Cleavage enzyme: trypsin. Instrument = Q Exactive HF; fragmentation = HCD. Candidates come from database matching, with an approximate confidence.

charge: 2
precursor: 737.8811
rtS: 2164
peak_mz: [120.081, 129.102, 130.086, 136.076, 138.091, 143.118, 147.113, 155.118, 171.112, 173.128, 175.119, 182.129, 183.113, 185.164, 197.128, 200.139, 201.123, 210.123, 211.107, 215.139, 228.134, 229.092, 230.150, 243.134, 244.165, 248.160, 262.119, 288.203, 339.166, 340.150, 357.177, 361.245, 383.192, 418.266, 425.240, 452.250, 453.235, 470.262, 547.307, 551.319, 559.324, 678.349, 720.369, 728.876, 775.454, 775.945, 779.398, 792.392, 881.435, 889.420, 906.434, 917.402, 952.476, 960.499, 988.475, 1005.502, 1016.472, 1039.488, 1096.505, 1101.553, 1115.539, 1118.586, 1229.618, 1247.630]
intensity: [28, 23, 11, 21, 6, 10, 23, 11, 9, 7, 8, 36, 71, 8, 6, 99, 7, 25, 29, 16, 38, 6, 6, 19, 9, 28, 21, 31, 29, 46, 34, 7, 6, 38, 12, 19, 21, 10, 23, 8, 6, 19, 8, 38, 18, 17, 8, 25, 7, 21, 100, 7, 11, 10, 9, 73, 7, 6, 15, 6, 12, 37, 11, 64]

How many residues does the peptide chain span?
The peptide has 13 residues.

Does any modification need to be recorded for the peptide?
No modifications to list.

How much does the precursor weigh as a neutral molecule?
The value is 1473.748 Da, the product of (m/z − 1.00728) and 2.

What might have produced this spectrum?
QVELVNNMEGLTK, probability 99%

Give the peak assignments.
906.434,y8
200.139,a2
1005.502,y9
1247.630,y11
340.150,b3-NH3
228.134,b2
418.266,y4
728.876,precursor-H2O(2+)
1118.586,y10
357.177,b3
211.107,b2-NH3
339.166,b3-H2O
248.160,y2
792.392,y7
210.123,b2-H2O
147.113,y1
129.102,y1-H2O
547.307,y5
453.235,b4-NH3
678.349,y6
452.250,b4-H2O
243.134,internal EL
215.139,internal LT
1096.505,b10-H2O
1229.618,y11-H2O
130.086,y1-NH3
143.118,internal GL-CO
470.262,b4
988.475,y9-NH3
171.112,internal GL
551.319,b5-H2O
779.398,b7-H2O
361.245,y3
197.128,internal LT-H2O
229.092,internal NN
1039.488,b9-H2O
230.150,y2-H2O
1101.553,y10-NH3

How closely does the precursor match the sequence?
From the calculated m/z, 737.8821, an error of -1.4 ppm follows.

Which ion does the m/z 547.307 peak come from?
m/z 547.307 is identified as y5, representing the last 5 residues (EGLTK), charge 1+.

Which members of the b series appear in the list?
b2, b3 and b4.